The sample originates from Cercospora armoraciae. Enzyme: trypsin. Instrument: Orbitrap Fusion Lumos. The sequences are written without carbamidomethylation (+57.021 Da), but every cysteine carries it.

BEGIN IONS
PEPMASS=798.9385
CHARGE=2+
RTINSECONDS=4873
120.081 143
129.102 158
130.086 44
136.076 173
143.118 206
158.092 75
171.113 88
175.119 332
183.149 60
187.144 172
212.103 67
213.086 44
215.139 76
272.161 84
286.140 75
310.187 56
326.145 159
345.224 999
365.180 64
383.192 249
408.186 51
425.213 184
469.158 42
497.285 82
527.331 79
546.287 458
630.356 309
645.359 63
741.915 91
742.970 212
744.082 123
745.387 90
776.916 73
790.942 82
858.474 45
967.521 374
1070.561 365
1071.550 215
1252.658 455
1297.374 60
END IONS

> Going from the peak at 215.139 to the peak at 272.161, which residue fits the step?
The interval measures 57.022 and matches glycine (G), residue mass 57.021.

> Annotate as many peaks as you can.
175.119: y1 +R; 345.224: y3 +GL; 630.356: y6 +VAD; 745.387: y7 +D; 1070.561: y10 +PVE; 215.139: b2 +TL; 272.161: b3 +G; 527.331: b5 +VR; 967.521: b9; 1252.658: b12 +VAD; 158.092: y1-NH3; 187.144: a2; 143.118: int. LG-CO; 171.113: int. LG; 286.140: int. DVA

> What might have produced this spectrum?
TLGVRPVEDVADGLR
Conf.: 99%

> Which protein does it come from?
Glycoside hydrolase family 32 protein (CKM354_001078400, A0A9P3FKS6, Cercospora kikuchii), residues 441 to 455 (other genes whose proteins hold it: 1).

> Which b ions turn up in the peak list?
b2, b3, b5, b9 and b12.

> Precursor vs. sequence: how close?
With a calculated m/z of 798.9388, the error comes to -0.4 ppm.

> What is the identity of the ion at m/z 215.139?
Ion: b2. m/z: 215.139. Corresponds to the first 2 residues (TL), charge 1+.